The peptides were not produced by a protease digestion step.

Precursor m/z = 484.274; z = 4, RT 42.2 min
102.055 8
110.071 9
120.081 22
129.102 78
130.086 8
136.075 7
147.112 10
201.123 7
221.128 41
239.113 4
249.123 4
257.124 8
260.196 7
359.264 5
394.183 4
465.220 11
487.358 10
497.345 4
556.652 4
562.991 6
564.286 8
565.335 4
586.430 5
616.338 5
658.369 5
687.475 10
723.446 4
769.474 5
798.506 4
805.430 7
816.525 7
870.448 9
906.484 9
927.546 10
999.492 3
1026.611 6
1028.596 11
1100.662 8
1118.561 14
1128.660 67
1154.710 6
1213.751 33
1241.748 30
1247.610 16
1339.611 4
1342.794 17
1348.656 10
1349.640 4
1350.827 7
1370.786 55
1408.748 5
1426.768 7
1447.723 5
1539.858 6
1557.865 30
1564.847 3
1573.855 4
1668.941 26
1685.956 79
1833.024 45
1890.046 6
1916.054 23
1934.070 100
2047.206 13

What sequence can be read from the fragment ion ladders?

Precursor (4+) at m/z 484.274: neutral mass 1933.067 Da.

y ions: C-terminus first, starting mass water plus a proton (19.018):
y1 147.112: +128.094 = K
y2 260.196: +113.084 = L/I
y3 359.264: +99.068 = V
y4 487.358: +128.094 = K
y5 586.430: +99.072 = V
y6 687.475: +101.045 = T
y7 816.525: +129.050 = E
y9 1028.596: +212.071 = maybe D + P; order not shown
y(n) 1557.865: +529.269 = a stretch that the mass alone does not identify
y(n) 1685.956: +128.091 = K
y(n) 1833.024: +147.068 = F
From the last y ion to the intact peptide (MH+): 101.05 = T

From the N-terminus, the b series, with one proton (1.007) as its origin:
b2 249.123: +248.116 = maybe F + T; order not shown
b(n) 906.484: +657.361 = a stretch that the mass alone does not identify
b(n) 1118.561: +212.077 = maybe D + P; order not shown
b(n) 1247.610: +129.049 = E
b(n) 1348.656: +101.046 = T
b(n) 1447.723: +99.067 = V

So far the sequence reads TFK<gap 529.269><gap 212.077>ETVKVLK, with masses in place of the unread parts. Any L could be I.

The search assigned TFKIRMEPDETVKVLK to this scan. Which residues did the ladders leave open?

- IRME: calculated 529.268, observed 529.269
- PD: calculated 212.080, observed 212.077
Total: 1933.071 Da calculated, 1933.067 Da from the precursor.

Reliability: 99%
Assigned peaks:
147.11	y1
260.20	y2
359.26	y3
487.36	y4
586.43	y5
687.48	y6
816.53	y7
1028.60	y9
1557.87	y13
1685.96	y14
1833.02	y15
249.12	b2
906.48	b7
1118.56	b9
1247.61	b10
1348.66	b11
1447.72	b12
129.10	y1-H2O
130.09	y1-NH3
798.51	y7-H2O
1426.77	y12-H2O
1539.86	y13-H2O
1668.94	y14-NH3
221.13	a2
1934.07	parent
102.06	imm E
120.08	imm F